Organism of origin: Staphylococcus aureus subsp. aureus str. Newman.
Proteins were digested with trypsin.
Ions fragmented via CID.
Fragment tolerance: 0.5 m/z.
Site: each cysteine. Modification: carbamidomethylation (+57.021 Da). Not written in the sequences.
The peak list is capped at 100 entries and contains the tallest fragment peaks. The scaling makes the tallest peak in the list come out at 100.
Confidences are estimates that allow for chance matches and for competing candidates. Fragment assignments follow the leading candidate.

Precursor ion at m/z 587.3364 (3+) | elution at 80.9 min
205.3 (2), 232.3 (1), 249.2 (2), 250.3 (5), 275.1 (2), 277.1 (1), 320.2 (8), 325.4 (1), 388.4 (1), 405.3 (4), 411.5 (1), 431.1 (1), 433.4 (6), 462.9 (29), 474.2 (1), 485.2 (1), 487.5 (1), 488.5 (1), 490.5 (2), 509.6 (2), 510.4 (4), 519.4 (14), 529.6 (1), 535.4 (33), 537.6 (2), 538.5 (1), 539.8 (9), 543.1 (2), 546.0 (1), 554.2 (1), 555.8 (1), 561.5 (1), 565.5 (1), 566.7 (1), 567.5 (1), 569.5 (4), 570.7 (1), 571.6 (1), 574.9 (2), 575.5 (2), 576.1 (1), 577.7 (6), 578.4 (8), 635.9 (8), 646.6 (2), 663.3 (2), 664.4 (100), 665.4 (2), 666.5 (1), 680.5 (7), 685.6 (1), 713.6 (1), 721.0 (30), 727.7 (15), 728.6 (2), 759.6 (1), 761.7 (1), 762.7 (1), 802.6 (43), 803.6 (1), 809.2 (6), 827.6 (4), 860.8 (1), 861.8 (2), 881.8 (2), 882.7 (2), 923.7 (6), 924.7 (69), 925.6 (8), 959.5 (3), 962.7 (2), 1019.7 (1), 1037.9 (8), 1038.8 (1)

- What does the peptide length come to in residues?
  It contains 17 residues.

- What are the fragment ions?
  y(5) (519.4), y(12)(2+) (635.9), y(13)(2+) (664.4), y(14)(2+) (721.0), y(15)(2+) (802.6), y(15)(3+) (535.4), b(3) (320.2), b(4) (433.4), a(4) (405.3)

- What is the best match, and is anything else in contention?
  GVYLGVPTLVNQHGAVK[Label:13C(6)15N(2)] - secure, 99%